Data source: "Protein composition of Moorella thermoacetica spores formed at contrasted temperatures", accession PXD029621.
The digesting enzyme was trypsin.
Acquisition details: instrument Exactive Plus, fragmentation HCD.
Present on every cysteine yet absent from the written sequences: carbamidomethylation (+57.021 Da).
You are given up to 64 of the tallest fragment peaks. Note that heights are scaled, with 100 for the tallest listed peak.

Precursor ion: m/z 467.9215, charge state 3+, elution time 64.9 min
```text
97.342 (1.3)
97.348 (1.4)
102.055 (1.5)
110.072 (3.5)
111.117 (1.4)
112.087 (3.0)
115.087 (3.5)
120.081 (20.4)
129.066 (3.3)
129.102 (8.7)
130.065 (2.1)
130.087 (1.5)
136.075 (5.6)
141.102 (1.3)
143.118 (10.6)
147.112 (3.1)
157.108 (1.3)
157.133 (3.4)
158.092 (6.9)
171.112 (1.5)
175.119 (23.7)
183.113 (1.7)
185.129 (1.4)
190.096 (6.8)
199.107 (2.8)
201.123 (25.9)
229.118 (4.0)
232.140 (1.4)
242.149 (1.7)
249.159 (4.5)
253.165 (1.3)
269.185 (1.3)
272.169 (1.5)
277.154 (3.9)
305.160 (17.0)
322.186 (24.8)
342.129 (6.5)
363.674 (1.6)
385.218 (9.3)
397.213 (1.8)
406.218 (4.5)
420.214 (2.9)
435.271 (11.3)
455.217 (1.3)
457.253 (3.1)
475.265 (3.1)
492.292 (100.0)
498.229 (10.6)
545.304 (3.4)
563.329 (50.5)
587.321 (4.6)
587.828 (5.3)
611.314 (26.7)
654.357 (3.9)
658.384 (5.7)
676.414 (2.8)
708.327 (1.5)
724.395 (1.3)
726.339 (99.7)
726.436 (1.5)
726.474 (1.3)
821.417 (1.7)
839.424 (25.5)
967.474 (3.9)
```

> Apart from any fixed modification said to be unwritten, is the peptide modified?
No modifications to list.

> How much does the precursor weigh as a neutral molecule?
1400.743 Da, the result of (m/z minus 1.00728) times 3.

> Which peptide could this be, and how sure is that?
DIRPEDLAGIFR (almost certain, 99%)

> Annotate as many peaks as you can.
102.06 imm E
112.09 imm R-NH3
120.08 imm F
129.07 int(AG)
143.12 int(GI-CO)
157.11 y(1)-H2O
157.13 int(LA-CO)
158.09 y(1)-NH3
171.11 int(GI)
175.12 y(1)
185.13 int(LA)
201.12 a(2)
229.12 b(2)
242.15 int(LAG)
305.16 y(2)-NH3
322.19 y(2)
342.13 int(PED)
363.67 b(6)²⁺
385.22 b(3)
420.21 b(7)²⁺
435.27 y(3)
475.27 y(4)-NH3
492.29 y(4)
498.23 int(RPED)
563.33 y(5)
587.32 y(10)²⁺
587.83 y(10)²⁺ 13C
611.31 b(5)
676.41 y(6)
708.33 b(6)-H2O
726.34 b(6)
821.42 b(7)-H2O
839.42 b(7)
967.47 b(9)

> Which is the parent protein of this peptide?
Pyruvate ferredoxin oxidoreductase, alpha subunit (Moth_1922, Q2RH67), residues 357 to 368 (not unique: other genes encoding it, 3).

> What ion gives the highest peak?
The signal at m/z 492.292 is annotated y(4): the last 4 residues (GIFR), charge 1+.

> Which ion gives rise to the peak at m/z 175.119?
m/z 175.119 is identified as y(1), representing the last residue (R), charge 1+.

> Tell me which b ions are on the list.
b2, b3, b5, b6, b7 and b9.